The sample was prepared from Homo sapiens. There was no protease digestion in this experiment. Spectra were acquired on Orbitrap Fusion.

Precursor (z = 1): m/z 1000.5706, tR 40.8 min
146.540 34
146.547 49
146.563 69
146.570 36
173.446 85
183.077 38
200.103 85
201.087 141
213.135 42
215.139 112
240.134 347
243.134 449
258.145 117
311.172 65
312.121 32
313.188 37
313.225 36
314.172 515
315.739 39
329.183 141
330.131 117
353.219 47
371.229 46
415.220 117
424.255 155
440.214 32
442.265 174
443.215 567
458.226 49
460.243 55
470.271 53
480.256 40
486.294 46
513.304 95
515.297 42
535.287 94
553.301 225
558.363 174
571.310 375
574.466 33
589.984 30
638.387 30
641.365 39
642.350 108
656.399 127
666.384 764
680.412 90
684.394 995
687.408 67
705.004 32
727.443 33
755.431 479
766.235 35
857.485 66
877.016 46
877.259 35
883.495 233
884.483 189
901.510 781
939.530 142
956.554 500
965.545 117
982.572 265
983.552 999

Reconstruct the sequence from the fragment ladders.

Precursor m/z 1000.5706, charge 1+, neutral mass 999.563 Da.

Reading from the N-terminal end, the b series starts at a proton (1.007):
b2 243.134: +242.127 = a mass that would fit E + L/I, or K + N
b3 314.172: +71.038 = A
b4 443.215: +129.043 = E
b5 571.310: +128.095 = K
b6 684.394: +113.084 = L/I
b7 755.431: +71.037 = A
b8 883.495: +128.064 = Q
From the last b ion to the whole peptide (MH+ - H2O): 99.07 = V

So far the sequence reads [242.127]AEKLAQV, with masses in place of the unread parts. L = Leu or Ile.

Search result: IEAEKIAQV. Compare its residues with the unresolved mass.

242.127: IE, 242.127 by calculation
The whole peptide comes to 999.560 Da, against 999.563 measured.

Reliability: near certain, 99%
Fragment matches:
ion	m/z
y_5	558.363
y_6	687.408
b_2	243.134
b_3	314.172
b_4	443.215
b_5	571.310
b_6	684.394
b_7	755.431
b_8	883.495
b_5-H2O	553.301
b_6-H2O	666.384
a_2	215.139
a_4	415.220
a_6	656.399
precursor-NH3	983.552
internal-EA-H2O	183.077
internal-AQ	200.103
internal-EA	201.087
internal-EK-H2O	240.134
internal-EK	258.145
internal-AEK-H2O	311.172
internal-EAE-H2O	312.121
internal-IAQ	313.188
internal-KIA	313.225
internal-AEK	329.183
internal-EAE	330.131
internal-EKI-H2O	353.219
internal-EKI	371.229
internal-AEKI	442.265
internal-EAEK	458.226